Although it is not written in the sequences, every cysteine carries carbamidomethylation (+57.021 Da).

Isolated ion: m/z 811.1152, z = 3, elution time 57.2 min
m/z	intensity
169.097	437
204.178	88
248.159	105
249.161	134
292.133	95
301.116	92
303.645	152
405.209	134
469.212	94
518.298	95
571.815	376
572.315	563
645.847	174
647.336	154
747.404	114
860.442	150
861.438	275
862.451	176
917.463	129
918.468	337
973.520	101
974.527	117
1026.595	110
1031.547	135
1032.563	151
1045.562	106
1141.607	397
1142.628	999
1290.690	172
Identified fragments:
- y(2), 248.159
- a(2), 249.161
- b(3), 405.209
- b(4), 518.298
- b(5)-NH3, 572.315
- y(6), 647.336
- y(8), 860.442
- b(9), 917.463
- y(9), 973.520
- y(9) iso1, 974.527
- y(11), 1141.607
- b(12), 1290.690
Proposed sequence: LYQLAAAGELLFPAINVNDAVTK, probability 90%
Mods: none
Molecular formula: C112H179N27O33
Cleavages seen: 8 of 22
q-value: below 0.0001

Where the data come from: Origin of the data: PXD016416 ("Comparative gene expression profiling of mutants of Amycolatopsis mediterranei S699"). The sample was prepared from Amycolatopsis mediterranei S699. Recorded for this sample: material: cells. Protein cleavage by trypsin. The data come from Q Exactive.